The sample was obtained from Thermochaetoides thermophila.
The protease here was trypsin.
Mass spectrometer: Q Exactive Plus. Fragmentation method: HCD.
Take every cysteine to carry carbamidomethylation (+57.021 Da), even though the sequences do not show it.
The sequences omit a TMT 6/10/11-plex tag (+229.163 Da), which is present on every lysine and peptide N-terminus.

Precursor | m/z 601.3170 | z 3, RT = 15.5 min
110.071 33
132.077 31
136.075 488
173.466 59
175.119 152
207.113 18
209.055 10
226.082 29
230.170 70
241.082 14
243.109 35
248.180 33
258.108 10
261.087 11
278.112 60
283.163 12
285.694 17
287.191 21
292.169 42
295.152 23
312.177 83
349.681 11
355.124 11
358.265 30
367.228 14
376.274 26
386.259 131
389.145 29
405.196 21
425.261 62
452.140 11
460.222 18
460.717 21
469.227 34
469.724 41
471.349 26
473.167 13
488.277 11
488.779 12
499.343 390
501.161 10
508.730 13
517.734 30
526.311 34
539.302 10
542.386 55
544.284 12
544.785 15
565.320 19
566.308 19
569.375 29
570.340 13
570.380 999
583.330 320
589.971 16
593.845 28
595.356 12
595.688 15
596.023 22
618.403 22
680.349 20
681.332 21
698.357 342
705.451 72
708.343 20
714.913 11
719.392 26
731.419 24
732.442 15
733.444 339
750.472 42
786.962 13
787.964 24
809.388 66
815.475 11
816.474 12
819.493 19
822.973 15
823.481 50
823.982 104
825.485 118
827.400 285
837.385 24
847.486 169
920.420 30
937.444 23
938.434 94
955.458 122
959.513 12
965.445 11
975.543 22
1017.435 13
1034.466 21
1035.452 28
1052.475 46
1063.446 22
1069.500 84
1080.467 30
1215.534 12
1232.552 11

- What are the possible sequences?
  1) GVLAYNQEDGTLHR - secure

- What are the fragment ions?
  y1	175.12
y2	312.18
y3	425.26
y4	526.31
y5	583.33
y5^2+	292.17
y6	698.36
y6^2+	349.68
y7	827.40
y8	955.46
y9	1069.50
y10	1232.55
b1	287.19
b2	386.26
b3	499.34
b4	570.38
b5	733.44
b6	847.49
b7	975.54
y2-NH3	295.15
y5-H2O	565.32
y5-NH3	566.31
y5-H2O^2+	283.16
y6-H2O	680.35
y6-NH3	681.33
y7-H2O	809.39
y7-H2O^2+	405.20
y8-H2O	937.44
y8-NH3	938.43
y8-H2O^2+	469.23
y8-NH3^2+	469.72
y9-NH3	1052.48
y10-NH3	1215.53
a2	358.27
a3	471.35
a4	542.39
a5	705.45
a6	819.49
int(NQ)	243.11
int(QE)	258.11
int(YN)	278.11
imm. H	110.07
imm. Y	136.08
cleaved tag	230.17